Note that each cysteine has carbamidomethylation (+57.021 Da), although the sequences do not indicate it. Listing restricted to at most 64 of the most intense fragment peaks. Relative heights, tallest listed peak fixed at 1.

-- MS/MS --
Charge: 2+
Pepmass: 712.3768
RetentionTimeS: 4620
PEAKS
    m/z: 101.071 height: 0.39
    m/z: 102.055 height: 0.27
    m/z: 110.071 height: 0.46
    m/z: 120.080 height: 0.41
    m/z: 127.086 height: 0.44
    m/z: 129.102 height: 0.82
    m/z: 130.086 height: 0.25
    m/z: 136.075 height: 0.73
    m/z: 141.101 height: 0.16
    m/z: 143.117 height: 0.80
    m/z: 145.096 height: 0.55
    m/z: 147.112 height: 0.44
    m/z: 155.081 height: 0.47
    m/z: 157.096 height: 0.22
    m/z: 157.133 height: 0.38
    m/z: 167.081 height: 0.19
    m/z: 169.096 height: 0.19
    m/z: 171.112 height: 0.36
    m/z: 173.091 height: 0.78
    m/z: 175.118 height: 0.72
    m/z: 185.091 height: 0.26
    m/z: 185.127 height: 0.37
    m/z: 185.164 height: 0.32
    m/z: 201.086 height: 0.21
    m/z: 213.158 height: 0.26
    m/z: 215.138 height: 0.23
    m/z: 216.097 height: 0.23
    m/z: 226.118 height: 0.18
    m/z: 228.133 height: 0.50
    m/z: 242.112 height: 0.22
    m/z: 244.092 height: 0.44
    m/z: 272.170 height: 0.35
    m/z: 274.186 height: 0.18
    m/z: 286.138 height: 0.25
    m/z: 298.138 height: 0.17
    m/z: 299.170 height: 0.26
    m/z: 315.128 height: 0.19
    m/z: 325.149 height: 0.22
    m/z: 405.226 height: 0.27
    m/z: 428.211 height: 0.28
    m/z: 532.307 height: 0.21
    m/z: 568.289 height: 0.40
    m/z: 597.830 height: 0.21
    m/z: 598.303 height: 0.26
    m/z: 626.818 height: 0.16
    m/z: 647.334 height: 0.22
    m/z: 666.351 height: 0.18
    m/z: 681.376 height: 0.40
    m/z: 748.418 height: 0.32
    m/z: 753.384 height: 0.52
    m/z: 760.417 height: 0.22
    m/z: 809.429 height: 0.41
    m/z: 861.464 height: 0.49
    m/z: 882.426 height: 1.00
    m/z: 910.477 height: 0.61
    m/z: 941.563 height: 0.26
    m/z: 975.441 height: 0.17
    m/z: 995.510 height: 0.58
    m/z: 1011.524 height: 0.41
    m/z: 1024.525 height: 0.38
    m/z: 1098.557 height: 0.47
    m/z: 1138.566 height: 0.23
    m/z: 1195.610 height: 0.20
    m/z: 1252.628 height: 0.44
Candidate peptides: {"TALNYTLDSANIK": "very high"}
Formula: C62H102N16O22; Calculated mass: 1422.7355 Da; Mass error: +2.5 ppm; Intensity explained: 26%; Bond coverage: 8 of 12; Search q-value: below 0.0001; Protein: WASH complex subunit 5 (WASHC5, A0A671X7K2); Protein positions: 312-324; Organism: Sparus aurata; Measured neutral mass: 1422.739 Da
Fragment annotation: 129.102 y1-18, 130.086 y1-17, 136.075 Y immonium, 145.096 a2, 147.112 y1, 155.081 b2-18, 173.091 b2, 299.170 int(ALN), 532.307 y5, 647.334 y6, 760.417 y7, 861.464 y8, 1024.525 y9, 1138.566 y10
Probably co-isolated: AVGPSTTQLYMVR (2+), giving 171.112 b2, 175.118 y1, 228.133 b3, 274.186 y2, 405.226 y3, 568.289 y4, 681.376 y5, 809.429 y6, 910.477 y7, 1011.524 y8, 1098.557 y9, 1195.610 y10, 1252.628 y11

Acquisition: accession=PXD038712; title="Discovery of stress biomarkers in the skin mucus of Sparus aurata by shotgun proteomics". The material is from Sparus aurata. Recorded for this sample: material: skin mucus; treatment: hypoxia. The protein sample was treated with trypsin for digestion. Acquisition was done on Q Exactive.